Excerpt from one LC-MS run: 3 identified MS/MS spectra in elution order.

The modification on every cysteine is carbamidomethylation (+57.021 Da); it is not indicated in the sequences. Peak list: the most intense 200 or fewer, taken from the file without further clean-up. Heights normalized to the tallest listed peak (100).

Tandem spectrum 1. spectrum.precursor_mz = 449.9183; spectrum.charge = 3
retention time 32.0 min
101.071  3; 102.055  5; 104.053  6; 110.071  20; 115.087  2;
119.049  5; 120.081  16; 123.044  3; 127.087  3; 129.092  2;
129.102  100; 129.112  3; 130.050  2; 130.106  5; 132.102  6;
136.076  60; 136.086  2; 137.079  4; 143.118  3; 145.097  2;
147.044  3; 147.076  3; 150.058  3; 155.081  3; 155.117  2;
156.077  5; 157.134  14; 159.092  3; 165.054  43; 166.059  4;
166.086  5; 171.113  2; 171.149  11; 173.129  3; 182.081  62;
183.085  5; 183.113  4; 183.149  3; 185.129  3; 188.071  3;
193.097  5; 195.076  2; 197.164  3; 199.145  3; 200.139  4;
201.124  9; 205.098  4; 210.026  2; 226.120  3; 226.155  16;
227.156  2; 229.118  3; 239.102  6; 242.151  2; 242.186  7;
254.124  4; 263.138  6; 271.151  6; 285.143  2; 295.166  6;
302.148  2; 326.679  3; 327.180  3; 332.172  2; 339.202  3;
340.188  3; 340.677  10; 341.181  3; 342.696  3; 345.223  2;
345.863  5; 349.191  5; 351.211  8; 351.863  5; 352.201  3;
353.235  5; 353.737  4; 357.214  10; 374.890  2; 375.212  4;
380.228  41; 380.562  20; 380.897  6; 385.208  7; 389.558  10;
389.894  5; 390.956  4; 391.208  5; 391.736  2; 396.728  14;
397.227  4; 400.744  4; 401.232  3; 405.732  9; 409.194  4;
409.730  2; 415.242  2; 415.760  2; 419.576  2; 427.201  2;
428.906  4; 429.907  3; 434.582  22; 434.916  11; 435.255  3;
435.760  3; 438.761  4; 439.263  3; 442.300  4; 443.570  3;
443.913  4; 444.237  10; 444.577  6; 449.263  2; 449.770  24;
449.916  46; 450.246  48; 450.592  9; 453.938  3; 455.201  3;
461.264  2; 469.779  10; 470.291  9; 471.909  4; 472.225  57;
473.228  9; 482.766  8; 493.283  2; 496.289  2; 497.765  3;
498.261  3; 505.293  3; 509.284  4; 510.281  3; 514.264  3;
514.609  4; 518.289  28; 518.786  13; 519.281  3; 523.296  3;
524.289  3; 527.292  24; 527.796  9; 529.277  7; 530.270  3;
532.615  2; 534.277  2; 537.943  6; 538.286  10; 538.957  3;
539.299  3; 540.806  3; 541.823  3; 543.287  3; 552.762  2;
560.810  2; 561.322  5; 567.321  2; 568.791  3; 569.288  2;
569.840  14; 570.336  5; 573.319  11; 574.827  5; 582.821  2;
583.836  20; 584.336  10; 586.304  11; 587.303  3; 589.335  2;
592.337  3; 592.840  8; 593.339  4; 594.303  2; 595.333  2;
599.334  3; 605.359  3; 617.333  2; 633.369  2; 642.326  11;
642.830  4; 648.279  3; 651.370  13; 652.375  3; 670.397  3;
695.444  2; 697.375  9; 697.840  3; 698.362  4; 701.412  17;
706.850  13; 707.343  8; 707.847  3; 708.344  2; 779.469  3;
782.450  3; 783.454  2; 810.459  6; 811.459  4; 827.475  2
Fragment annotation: 182.081 [y1], 136.076 [immonium Y], 472.225 [b4], 450.246 [parent^3 13C], 449.916 [parent^3], 518.289 [b9-18^2], 527.292 [b9^2], 583.836 [b10^2], 396.728 [b7-18^2], 518.786 [b9-18^2 13C], 651.370 [y5], 538.286 [y4], 444.237 [parent-17^3], 584.336 [b10^2 13C], 340.677 [b6-17^2], 357.214 [internal-LKD], 469.779 [b8^2], 473.228 [b4 13C], 527.796 [b9^2 13C], 697.375 [b6], 405.732 [b7^2], 271.151 [b2], 810.459 [b7], 295.166 [y2], 574.827 [b10-18^2], 183.085 [y1 13C], 349.191 [b6^2], 137.079 [immonium Y 13C], 438.761 [y7^2], 811.459 [b7 13C], 254.124 [b2-17], 443.913 [parent-18^3], 397.227 [b7-18^2 13C], 539.299 [y9^2], 129.112 [immonium R], 455.201 [b4-17], 779.469 [y6], 439.263 [y7^2 13C], 340.188 [b6-18^2], 341.181 [b6-17^2 13C], 652.375 [y5 13C], 285.143 [b5^2], 633.369 [y5-18], 461.264 [b8-17^2], 695.444 [internal-PKLKDL]
Interpretation: NRSNPKLKDLY (near certain)
Mods: none | Theoretical neutral mass: 1346.7306 Da | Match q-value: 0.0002

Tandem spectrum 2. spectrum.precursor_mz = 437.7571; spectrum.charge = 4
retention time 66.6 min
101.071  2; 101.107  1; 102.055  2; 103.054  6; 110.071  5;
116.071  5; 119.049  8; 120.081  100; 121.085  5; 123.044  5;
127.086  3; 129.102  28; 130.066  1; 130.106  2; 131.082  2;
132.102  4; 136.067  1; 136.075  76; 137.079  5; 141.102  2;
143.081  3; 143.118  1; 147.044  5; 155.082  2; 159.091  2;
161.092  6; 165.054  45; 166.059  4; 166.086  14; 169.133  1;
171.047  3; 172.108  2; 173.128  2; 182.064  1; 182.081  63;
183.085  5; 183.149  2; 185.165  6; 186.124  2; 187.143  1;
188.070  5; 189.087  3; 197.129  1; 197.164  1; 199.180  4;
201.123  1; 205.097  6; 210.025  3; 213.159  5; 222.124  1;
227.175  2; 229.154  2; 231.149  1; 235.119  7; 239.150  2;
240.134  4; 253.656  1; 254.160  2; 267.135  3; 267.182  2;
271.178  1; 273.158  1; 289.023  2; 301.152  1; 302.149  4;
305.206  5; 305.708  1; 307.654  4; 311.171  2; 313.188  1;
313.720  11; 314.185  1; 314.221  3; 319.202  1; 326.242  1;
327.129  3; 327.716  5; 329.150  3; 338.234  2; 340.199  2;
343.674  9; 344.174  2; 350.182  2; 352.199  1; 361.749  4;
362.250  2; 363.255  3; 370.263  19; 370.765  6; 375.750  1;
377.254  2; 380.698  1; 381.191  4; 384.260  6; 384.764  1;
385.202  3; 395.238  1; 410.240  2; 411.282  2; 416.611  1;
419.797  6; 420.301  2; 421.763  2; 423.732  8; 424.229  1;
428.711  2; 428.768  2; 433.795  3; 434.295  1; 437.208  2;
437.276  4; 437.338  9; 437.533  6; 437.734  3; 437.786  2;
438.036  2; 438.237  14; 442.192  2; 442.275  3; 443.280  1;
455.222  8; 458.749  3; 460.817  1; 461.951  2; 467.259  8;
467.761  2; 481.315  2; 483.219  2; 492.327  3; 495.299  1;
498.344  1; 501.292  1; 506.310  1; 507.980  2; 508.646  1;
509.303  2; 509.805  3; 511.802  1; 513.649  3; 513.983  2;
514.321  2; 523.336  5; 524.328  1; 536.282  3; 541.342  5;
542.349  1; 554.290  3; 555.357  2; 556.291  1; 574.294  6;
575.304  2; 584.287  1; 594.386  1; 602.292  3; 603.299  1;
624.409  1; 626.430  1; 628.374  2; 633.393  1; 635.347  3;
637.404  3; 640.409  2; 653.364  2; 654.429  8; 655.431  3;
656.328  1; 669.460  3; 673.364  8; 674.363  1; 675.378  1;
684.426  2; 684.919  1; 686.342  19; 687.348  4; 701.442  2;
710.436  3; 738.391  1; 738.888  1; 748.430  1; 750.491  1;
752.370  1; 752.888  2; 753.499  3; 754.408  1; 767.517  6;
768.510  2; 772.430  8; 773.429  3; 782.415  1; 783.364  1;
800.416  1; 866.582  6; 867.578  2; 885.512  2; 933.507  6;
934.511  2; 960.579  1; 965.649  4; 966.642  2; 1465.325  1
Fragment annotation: 120.081 [b2-18^2], 136.075 [immonium Y], 182.081 [y1], 654.429 [b6], 866.582 [b8], 767.517 [b7], 185.165 [internal-VI-28], 384.260 [b7^2], 205.097 [internal-GF], 183.085 [y1 13C], 213.159 [internal-VI], 523.336 [b5-18], 137.079 [immonium Y 13C], 327.716 [b6^2], 541.342 [b5], 965.649 [b9], 302.149 [internal-PGF], 199.180 [internal-II-28], 240.134 [b2-17], 710.436 [b14^2], 329.150 [y2], 442.275 [b4], 127.086 [internal-GP-28], 637.404 [b6-17], 433.795 [b8^2], 327.129 [internal-DGPG], 655.431 [b6 13C], 155.082 [internal-GP], 227.175 [internal-II], 239.150 [b2-18], 701.442 [b14-18^2], 867.578 [b8 13C], 483.219 [y4], 101.071 [immonium Q], 186.124 [internal-GK], 314.185 [b3], 326.242 [internal-VII], 626.430 [a6], 301.152 [internal-KDG], 542.349 [b5 13C], 783.364 [y7], 443.280 [b4 13C], 319.202 [b6-17^2], 101.107 [a1], 271.178 [b5^2], 750.491 [b7-17], 434.295 [b8^2 13C], 633.393 [b12^2], 375.750 [b7-17^2], 384.764 [b7^2 13C]
Interpretation: KQGKVIIVVKDGPGFY (near certain)
Mods: none | Theoretical neutral mass: 1747.0032 Da | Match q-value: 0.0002

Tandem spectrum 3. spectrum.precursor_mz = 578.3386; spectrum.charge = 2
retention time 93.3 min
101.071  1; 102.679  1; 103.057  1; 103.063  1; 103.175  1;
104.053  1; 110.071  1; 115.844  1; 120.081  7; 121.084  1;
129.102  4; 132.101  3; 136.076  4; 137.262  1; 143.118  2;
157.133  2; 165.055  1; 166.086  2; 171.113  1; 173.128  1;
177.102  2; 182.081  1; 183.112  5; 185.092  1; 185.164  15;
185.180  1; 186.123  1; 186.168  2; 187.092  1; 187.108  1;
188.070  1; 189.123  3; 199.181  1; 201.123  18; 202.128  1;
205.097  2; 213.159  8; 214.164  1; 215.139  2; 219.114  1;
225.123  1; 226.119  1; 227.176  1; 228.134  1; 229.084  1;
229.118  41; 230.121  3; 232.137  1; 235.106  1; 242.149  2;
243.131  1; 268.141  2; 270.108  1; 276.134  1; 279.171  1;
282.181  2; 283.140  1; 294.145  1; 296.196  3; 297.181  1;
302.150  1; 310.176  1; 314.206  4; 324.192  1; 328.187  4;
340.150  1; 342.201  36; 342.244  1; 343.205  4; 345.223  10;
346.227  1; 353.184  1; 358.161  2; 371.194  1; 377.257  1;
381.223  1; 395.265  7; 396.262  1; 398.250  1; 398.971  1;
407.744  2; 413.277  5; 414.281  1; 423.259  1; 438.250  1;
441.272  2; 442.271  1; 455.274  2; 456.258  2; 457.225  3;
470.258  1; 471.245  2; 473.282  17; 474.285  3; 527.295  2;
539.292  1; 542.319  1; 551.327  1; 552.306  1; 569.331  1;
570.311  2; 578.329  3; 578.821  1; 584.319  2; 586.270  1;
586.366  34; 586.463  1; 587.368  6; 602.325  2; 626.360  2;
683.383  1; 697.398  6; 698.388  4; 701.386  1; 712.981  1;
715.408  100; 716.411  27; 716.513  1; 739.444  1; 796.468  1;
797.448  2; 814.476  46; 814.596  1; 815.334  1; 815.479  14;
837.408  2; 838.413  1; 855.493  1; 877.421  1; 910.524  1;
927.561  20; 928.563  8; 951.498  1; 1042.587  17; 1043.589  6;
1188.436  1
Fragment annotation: 715.408 [y6], 814.476 [y7], 229.118 [b2], 342.201 [b3], 586.366 [y5], 716.411 [y6 13C], 927.561 [y8], 201.123 [a2], 473.282 [y4], 1042.587 [y9], 185.164 [internal-LV-28], 815.479 [y7 13C], 345.223 [y3], 213.159 [internal-LV], 928.563 [y8 13C], 587.368 [y5 13C], 697.398 [y6-18], 1043.589 [y9 13C], 413.277 [a4], 314.206 [a3], 328.187 [internal-DLV], 698.388 [y6-17], 343.205 [b3 13C], 132.101 [y1], 230.121 [b2 13C], 457.225 [internal-DLVE], 474.285 [y4 13C], 189.123 [y2], 441.272 [b4], 456.258 [y4-17], 527.295 [internal-ELQR], 570.311 [b5], 242.149 [internal-LQ], 215.139 [internal-EL-28], 186.168 [internal-LV-28 13C], 407.744 [y7^2], 455.274 [y8-18^2], 797.448 [y7-17], 101.071 [immonium Q], 542.319 [a5], 346.227 [y3 13C], 353.184 [internal-ELQ-18], 796.468 [y7-18], 442.271 [b4 13C], 225.123 [internal-EL-18], 202.128 [a2 13C], 214.164 [internal-LV 13C], 470.258 [internal-VELQ], 398.250 [internal-LQR], 414.281 [a4 13C], 243.131 [internal-EL], 324.192 [b3-18], 552.306 [b5-18], 569.331 [parent-18^2], 423.259 [b4-18], 371.194 [internal-ELQ], 171.113 [y2-18]
Interpretation: LDLVELQRGL (near certain)
Mods: none | Theoretical neutral mass: 1154.6659 Da | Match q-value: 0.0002

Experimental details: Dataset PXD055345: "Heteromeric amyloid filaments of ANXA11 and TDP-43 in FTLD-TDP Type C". The sample was taken from Homo sapiens. Proteins were cut into peptides with chymotrypsin. Run on Q Exactive Plus, fragmented with HCD.